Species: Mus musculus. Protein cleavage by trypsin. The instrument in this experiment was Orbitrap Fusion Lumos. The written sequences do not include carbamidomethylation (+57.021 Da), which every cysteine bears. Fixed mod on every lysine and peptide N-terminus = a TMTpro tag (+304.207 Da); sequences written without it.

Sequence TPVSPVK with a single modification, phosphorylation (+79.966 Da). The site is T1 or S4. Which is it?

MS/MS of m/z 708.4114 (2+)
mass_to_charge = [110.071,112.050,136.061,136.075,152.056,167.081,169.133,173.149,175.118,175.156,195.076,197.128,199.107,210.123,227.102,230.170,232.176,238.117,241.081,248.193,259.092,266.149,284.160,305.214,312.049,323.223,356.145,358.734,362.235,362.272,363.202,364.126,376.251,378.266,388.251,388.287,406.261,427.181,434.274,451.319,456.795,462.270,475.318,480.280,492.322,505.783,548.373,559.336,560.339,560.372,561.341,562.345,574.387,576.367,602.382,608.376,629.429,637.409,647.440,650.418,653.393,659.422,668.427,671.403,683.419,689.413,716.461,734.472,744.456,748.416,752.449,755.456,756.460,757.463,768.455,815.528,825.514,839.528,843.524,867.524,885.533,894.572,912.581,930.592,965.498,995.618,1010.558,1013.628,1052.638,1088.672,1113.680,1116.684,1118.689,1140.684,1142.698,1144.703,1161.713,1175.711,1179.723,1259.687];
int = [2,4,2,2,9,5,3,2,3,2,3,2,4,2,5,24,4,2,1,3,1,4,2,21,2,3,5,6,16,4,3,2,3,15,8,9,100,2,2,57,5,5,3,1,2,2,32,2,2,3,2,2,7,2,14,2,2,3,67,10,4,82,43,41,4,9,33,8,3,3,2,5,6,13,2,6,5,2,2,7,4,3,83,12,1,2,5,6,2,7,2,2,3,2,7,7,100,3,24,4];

Take b1 at 406.261, b3 at 602.382 and y6 at 1010.558: this evidence fits S4 and not T1. S4 is the modified position, so the peptide reads TPVS[Phospho]PVK.

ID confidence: very high, 99%
Peak labels:
int(PV-CO) 169.133
int(PV) 197.128
intact tag 305.214
y4-H3PO4(2+) 358.734
int(PVS[Phospho]) 364.126
a1 378.266
b1 406.261
y1 451.319
y6-H3PO4(2+) 456.795
a2 475.318
y6(2+) 505.783
a3 574.387
b3 602.382
y3-H2O 629.429
y3 647.440
precursor-H3PO4(2+) 659.422
b4-H3PO4 671.403
y4-H3PO4 716.461
b5-H3PO4 768.455
y5-H3PO4 815.528
b6-H3PO4 867.524
y6-H3PO4 912.581
b6 965.498
y6 1010.558